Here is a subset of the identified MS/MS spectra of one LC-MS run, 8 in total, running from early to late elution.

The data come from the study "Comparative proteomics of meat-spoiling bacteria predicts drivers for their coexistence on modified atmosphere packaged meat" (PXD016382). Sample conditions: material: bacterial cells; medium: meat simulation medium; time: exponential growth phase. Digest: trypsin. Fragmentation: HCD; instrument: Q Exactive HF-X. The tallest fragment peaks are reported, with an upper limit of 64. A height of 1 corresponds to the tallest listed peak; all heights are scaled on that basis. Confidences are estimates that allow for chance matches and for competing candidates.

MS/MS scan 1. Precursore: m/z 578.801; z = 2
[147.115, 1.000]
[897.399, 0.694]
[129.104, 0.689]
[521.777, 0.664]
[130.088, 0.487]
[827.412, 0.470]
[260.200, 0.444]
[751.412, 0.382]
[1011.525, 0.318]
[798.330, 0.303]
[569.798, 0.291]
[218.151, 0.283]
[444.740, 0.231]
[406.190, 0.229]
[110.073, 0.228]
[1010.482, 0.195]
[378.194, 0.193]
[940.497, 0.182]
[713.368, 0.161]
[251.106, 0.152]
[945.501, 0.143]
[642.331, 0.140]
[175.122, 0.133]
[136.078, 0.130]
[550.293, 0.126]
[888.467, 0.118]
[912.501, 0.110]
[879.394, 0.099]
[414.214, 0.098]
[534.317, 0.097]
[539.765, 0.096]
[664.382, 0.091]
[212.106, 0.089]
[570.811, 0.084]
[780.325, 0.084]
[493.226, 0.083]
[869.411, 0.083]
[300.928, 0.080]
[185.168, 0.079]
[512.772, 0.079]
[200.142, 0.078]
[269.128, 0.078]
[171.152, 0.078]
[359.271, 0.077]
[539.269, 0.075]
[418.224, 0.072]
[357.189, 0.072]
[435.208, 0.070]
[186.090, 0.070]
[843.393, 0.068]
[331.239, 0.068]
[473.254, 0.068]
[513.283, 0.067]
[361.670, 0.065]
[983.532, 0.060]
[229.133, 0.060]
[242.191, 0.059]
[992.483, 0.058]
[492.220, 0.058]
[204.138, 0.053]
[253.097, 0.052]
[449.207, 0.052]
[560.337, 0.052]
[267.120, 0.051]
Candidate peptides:
  GGPGHSSSMVIK (confidence 99%)
Order not fixed by the main ion series: S7-M9
Fragment assignments: H immonium = 110.07, y(1)-H2O = 129.10, y(1)-NH3 = 130.09, y(1) = 147.12, b(3) = 212.11, y(2)-H2O = 242.19, y(2) = 260.20, b(4) = 269.13, y(3) = 359.27, a(5) = 378.19, b(5) = 406.19, y(8)(2+) = 444.74, b(10)(2+) = 449.21, y(9)(2+) = 473.25, b(6) = 493.23, y(10)-H2O(2+) = 512.77, y(10)(2+) = 521.78, y(11)(2+) = 550.29, parent-H2O(2+) = 569.80, y(6) = 664.38, y(7) = 751.41, b(9)-H2O = 780.33, b(9) = 798.33, a(10) = 869.41, b(10)-H2O = 879.39, y(8) = 888.47, b(10) = 897.40, y(9) = 945.50, b(11)-H2O = 992.48, b(11) = 1010.48

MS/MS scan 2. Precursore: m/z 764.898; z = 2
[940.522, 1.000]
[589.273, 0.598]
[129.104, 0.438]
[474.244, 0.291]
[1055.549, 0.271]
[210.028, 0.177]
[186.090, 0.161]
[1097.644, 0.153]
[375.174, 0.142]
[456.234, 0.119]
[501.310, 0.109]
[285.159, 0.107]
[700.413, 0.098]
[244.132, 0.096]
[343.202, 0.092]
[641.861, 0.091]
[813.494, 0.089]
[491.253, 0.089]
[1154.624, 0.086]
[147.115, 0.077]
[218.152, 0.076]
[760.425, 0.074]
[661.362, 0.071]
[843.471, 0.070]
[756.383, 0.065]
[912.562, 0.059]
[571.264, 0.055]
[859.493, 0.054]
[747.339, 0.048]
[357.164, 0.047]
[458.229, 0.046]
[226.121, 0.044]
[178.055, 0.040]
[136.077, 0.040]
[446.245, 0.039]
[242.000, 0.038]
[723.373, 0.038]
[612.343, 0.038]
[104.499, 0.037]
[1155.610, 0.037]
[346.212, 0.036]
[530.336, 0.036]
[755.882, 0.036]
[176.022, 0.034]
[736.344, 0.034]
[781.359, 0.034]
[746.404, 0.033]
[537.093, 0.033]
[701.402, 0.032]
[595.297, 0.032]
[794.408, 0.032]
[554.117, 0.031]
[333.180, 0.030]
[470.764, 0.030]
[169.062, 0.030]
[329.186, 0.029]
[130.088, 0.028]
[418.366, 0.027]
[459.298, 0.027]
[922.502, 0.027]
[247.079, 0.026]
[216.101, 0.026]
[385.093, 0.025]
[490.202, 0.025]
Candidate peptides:
  MDKVDPPSEALQAK (confidence 99%)
Order not fixed by the main ion series: M1-D2, P7-E9
Fragment assignments: y(1)-H2O = 129.10, y(1)-NH3 = 130.09, y(1) = 147.12, y(2) = 218.15, int. DK = 244.13, b(2) = 247.08, y(3)-NH3 = 329.19, int. DKV = 343.20, y(3) = 346.21, b(3)-H2O = 357.16, b(3) = 375.17, a(4) = 446.25, b(4)-H2O = 456.23, int. DKVD = 458.23, y(4) = 459.30, y(9)(2+) = 470.76, b(4) = 474.24, y(5) = 530.34, b(5)-H2O = 571.26, b(5) = 589.27, y(12)(2+) = 641.86, parent-NH3(2+) = 756.38, y(8) = 843.47, y(9)-H2O = 922.50, y(9) = 940.52, y(10) = 1055.55, y(11) = 1154.62

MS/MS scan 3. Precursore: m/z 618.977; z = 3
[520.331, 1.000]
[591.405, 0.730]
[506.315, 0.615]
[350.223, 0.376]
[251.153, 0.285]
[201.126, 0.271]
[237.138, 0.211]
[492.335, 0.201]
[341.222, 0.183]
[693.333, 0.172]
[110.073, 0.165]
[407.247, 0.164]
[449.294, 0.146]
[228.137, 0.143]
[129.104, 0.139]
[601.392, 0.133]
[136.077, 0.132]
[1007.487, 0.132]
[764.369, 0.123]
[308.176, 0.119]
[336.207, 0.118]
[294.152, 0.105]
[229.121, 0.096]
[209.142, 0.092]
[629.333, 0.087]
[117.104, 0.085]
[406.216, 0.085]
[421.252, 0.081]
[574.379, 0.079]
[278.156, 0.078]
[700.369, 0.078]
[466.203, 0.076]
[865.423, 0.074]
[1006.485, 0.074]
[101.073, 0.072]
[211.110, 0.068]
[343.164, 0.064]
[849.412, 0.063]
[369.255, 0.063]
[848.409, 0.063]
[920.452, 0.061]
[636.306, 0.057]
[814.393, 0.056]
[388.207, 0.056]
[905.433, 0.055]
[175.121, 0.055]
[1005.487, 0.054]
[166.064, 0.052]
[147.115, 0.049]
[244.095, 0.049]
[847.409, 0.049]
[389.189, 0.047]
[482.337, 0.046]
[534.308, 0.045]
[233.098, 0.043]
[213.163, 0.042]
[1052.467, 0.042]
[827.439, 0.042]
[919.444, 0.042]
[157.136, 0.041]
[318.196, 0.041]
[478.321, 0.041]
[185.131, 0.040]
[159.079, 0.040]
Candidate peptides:
  VQDLKDQYTAGGLGDM(ox)K (confidence 90%)
Order not fixed by the main ion series: V1-Q2, L4-Q7, G12-L13, G14-D15
Fragment assignments: Q immonium = 101.07, y(1)-H2O = 129.10, Y immonium = 136.08, y(1) = 147.12, b(2)-NH3 = 211.11, b(2) = 228.14, y(2) = 294.15, b(3) = 343.16, y(4) = 466.20, y(7)-CH4SO = 629.33, y(6) = 636.31, y(7) = 693.33, y(8)-CH4SO = 700.37, y(8) = 764.37, y(15)(2+) = 814.39, b(7) = 827.44, y(9)-H2O = 847.41, y(9) = 865.42

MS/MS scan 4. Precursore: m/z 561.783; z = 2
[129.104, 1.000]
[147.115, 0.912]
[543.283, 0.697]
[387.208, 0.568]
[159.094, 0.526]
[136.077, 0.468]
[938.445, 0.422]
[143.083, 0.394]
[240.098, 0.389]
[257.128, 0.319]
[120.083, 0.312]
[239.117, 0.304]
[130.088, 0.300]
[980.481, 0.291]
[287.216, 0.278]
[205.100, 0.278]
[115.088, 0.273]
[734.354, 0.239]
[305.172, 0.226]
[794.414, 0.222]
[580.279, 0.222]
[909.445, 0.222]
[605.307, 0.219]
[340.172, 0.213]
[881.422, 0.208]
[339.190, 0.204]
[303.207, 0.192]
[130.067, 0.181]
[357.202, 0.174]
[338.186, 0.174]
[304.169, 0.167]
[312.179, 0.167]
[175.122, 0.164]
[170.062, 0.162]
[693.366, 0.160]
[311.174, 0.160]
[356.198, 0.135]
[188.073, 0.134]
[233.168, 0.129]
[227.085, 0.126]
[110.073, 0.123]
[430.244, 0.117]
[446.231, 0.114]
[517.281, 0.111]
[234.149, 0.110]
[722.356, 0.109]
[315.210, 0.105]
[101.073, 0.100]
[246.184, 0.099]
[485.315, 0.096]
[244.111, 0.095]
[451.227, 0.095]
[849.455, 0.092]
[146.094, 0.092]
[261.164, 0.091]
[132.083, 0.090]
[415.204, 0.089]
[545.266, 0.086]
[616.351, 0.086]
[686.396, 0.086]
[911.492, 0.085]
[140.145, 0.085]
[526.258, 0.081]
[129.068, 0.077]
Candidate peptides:
  AAADTLEFER (confidence 99%)
Order not fixed by the main ion series: E7-F8
Fragment assignments: a(2) = 115.09, F immonium = 120.08, b(2) = 143.08, y(1) = 175.12, y(2) = 304.17, y(5)-H2O(2+) = 338.19, y(9)(2+) = 526.26, b(6) = 543.28, y(4) = 580.28, y(5) = 693.37, y(6) = 794.41, y(7) = 909.45, y(8) = 980.48
Looks chimeric with: WGFENTQSR, 2+, precursor 562.77. Ions: b(2) = 244.11, y(5) = 605.31, y(6) = 734.35, y(7) = 881.42, y(8) = 938.45

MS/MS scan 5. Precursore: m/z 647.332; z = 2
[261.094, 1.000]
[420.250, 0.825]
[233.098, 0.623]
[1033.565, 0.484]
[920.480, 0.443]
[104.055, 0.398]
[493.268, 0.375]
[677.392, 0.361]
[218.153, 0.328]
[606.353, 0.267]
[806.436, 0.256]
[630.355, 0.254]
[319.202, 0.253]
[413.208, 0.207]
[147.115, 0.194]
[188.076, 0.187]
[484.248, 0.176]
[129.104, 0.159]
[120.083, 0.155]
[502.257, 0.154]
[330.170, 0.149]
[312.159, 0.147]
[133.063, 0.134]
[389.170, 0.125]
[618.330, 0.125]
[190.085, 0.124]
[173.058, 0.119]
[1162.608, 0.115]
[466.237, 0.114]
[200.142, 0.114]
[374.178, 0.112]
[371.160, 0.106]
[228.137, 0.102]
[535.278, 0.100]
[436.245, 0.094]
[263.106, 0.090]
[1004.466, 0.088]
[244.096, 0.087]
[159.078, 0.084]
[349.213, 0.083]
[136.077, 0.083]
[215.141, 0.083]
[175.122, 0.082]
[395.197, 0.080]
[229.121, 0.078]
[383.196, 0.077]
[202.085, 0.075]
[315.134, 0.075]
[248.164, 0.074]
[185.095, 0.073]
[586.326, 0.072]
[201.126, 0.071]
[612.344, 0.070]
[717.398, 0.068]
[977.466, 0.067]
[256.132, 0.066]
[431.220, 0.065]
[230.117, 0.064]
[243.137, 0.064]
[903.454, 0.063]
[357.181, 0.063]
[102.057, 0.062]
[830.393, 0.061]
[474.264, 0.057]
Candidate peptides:
  MELNEALGSTTK (confidence 99%)
Order not fixed by the main ion series: none
Fragment assignments: E immonium = 102.06, M immonium = 104.06, y(1)-H2O = 129.10, y(1) = 147.12, int. LN-CO = 200.14, int. EL-CO = 215.14, int. LN = 228.14, a(2) = 233.10, int. EL = 243.14, int. NE = 244.10, y(2) = 248.16, b(2) = 261.09, int. NEA = 315.13, y(3) = 349.21, int. ELN = 357.18, b(3) = 374.18, y(4) = 436.25, y(5) = 493.27, y(6) = 606.35, y(7) = 677.39, y(8) = 806.44, y(9)-NH3 = 903.45, y(9) = 920.48, y(10) = 1033.57, y(11) = 1162.61

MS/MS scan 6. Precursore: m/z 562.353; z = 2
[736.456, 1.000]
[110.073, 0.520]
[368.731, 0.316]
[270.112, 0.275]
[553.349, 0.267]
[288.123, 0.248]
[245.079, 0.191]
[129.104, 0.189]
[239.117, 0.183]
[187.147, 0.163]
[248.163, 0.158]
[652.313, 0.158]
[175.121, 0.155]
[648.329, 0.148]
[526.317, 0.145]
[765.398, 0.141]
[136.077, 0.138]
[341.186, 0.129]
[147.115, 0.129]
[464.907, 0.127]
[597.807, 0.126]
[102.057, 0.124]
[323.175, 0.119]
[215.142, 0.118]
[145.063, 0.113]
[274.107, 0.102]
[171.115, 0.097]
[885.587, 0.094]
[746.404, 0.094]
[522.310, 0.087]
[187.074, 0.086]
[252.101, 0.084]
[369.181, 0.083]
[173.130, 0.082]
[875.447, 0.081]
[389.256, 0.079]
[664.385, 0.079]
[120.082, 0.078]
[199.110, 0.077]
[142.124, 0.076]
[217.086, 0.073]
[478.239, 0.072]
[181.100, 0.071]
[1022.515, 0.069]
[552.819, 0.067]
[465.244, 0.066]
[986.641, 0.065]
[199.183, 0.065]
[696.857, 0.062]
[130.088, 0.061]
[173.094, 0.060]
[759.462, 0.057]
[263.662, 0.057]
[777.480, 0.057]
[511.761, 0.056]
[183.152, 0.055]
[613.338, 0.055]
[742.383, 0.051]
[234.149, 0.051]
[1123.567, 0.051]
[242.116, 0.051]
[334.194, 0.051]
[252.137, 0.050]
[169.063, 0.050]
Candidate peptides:
  HTVLVNLVTK (confidence 99%)
Order not fixed by the main ion series: V3-N6, L7-V8
Fragment assignments: H immonium = 110.07, y(1)-H2O = 129.10, y(1)-NH3 = 130.09, y(1) = 147.12, b(2) = 239.12, y(2) = 248.16, parent-H2O(2+) = 553.35, b(6) = 664.39, b(7)-H2O = 759.46, y(8) = 885.59, y(9) = 986.64

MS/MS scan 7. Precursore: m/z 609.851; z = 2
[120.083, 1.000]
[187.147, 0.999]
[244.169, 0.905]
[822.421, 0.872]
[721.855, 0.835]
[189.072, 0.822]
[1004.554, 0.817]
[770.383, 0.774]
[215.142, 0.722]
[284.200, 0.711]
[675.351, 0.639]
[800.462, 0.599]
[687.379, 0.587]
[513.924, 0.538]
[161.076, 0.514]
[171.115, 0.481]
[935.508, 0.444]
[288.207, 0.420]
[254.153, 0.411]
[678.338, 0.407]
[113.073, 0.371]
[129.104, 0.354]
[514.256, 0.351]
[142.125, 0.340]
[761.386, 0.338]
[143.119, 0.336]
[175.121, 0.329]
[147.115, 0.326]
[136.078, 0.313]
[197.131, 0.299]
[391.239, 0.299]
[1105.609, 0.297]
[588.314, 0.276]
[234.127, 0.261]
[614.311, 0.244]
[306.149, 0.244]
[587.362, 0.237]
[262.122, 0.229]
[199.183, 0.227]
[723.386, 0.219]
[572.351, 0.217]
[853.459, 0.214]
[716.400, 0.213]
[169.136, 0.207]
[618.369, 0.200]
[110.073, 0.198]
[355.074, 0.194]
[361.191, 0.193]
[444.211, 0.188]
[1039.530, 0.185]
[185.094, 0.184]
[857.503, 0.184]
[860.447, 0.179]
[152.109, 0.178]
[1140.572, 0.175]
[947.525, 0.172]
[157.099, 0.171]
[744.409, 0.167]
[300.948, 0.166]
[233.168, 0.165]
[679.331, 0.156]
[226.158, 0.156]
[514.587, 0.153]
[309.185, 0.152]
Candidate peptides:
  LTGFIDTNIPK (confidence 90%)
Order not fixed by the main ion series: T7-I9
Fragment assignments: F immonium = 120.08, y(1)-H2O = 129.10, y(1) = 147.12, a(2) = 187.15, b(2)-H2O = 197.13, b(2) = 215.14, y(2)-H2O = 226.16, y(2) = 244.17, b(3)-H2O = 254.15, int. TGF = 306.15, int. IDTN = 444.21, y(5) = 572.35, y(6) = 687.38, y(7) = 800.46, y(8) = 947.53, y(9) = 1004.55, y(10) = 1105.61
Looks chimeric with: GMVPSGASTGEHEAVELR, 3+, precursor 609.64. Ions: y(1) = 175.12, b(2) = 189.07, y(2) = 288.21, y(5) = 587.36, y(6) = 716.40, y(7) = 853.46, y(9) = 1039.53, y(10) = 1140.57

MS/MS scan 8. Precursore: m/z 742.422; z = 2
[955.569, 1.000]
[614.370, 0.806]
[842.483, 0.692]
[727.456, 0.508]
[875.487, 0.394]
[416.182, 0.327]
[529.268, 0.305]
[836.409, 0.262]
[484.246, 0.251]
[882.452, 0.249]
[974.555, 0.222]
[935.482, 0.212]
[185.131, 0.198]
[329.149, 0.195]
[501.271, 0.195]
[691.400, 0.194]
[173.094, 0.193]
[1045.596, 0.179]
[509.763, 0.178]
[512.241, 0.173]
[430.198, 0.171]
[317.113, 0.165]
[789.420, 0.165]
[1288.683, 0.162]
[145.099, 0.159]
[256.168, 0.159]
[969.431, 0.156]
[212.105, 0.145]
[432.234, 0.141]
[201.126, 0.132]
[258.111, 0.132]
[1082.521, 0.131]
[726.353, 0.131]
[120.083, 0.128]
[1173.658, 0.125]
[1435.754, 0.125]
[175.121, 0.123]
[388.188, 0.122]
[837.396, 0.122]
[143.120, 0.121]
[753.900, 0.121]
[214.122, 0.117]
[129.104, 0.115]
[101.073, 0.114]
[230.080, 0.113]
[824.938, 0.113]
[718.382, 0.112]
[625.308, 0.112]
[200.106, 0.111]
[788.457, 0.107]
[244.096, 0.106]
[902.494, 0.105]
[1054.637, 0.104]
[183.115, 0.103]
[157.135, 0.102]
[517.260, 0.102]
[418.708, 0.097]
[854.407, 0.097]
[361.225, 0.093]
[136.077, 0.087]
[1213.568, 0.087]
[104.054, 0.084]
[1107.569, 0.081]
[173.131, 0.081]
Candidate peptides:
  ISDNVIDLPGVVSR (confidence 99%)
Order not fixed by the main ion series: I1-S2, D3-N4, P9-V11, V12-S13
Fragment assignments: a(2) = 173.13, y(1) = 175.12, b(2)-H2O = 183.12, b(2) = 201.13, int. GVV = 256.17, int. SDN = 317.11, int. DNV = 329.15, y(3) = 361.23, int. SDNV = 416.18, b(4) = 430.20, a(5) = 501.27, b(5)-NH3 = 512.24, b(5) = 529.27, y(6) = 614.37, y(7) = 727.46, y(8) = 842.48, y(9) = 955.57, y(10) = 1054.64
Looks chimeric with: GHIGLNVPNIMLDQTTGEYR, 3+, precursor 743.39. Ions: b(7) = 691.40, y(6) = 726.35, b(8) = 788.46, y(7) = 854.41, b(9) = 902.49, y(9) = 1082.52, y(10) = 1213.57